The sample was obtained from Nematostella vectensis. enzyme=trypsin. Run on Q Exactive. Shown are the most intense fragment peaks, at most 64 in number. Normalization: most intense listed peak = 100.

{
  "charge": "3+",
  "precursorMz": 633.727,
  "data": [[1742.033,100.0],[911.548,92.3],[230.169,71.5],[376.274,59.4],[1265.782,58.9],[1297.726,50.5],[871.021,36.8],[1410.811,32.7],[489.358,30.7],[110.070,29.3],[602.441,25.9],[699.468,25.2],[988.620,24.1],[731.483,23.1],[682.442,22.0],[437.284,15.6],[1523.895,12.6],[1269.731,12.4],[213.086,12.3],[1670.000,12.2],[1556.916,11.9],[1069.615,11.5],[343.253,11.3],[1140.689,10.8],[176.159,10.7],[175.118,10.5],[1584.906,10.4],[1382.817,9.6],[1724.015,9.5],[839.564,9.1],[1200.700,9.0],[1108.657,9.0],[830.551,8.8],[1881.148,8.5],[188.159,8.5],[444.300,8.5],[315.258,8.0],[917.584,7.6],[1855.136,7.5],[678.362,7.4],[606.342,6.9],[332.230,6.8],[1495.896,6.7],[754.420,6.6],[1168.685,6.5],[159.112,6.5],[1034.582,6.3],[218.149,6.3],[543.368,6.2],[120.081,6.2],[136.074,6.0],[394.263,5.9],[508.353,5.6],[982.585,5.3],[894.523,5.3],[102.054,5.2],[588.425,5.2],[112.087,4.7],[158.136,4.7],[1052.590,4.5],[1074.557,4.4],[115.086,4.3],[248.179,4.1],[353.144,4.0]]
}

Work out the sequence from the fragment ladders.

Converting the precursor at m/z 633.727 (3+) to neutral mass gives 1898.159 Da.

y ladder as read from the C-terminus, with water plus a proton (19.018) as the base:
y1 376.274: +357.256 = K(+229.16)
y2 489.358: +113.084 = L/I
y3 602.441: +113.083 = L/I
y4 731.483: +129.042 = E
y5 830.551: +99.068 = V
y6 917.584: +87.033 = S
y7 988.620: +71.036 = A
y9 1200.700: +212.080 = a gap (could be D + P, in either order)
y? 1556.916: +356.216 = a gap that this step does not resolve
From the last y ion to the intact peptide (MH+): 342.25 = L/I with the terminal +229.16

Starting from a proton (1.007), the b series reads from the N-terminus:
b1 343.253: +342.246 = L/I with the terminal +229.16
b2 444.300: +101.047 = T
b3 543.368: +99.068 = V
b4 699.468: +156.100 = R
b6 911.548: +212.080 = a gap (could be D + P, in either order)
b7 982.585: +71.037 = A
b8 1069.615: +87.030 = S
b9 1168.685: +99.070 = V
b10 1297.726: +129.041 = E
b11 1410.811: +113.085 = L/I
b12 1523.895: +113.084 = L/I
End of the b ladder to MH+ - H2O: 357.26 = K(+229.16)

Result: [TMT6plex]-LTVR<212.080>ASVELLK[TMT6plex], incomplete where a mass is shown. Any L could be I.

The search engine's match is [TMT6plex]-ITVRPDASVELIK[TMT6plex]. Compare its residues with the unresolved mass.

- PD: calculated 212.080, observed 212.080
The whole peptide comes to 1898.161 Da, against 1898.159 measured.

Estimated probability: 0.99
Annotated peaks:
- 102.05: imm. E
- 112.09: imm. R-17
- 213.09: PD internal
- 230.17: intact tag
- 315.26: a1
- 343.25: b1
- 376.27: y1
- 444.30: b2
- 489.36: y2
- 543.37: b3
- 602.44: y3
- 682.44: b4-17
- 699.47: b4
- 731.48: y4
- 830.55: y5
- 894.52: b6-17
- 911.55: b6
- 917.58: y6
- 982.59: b7
- 988.62: y7
- 1052.59: b8-17
- 1069.62: b8
- 1140.69: a9
- 1168.69: b9
- 1200.70: y9
- 1269.73: a10
- 1297.73: b10
- 1382.82: a11
- 1410.81: b11
- 1495.90: a12
- 1523.90: b12
- 1556.92: y12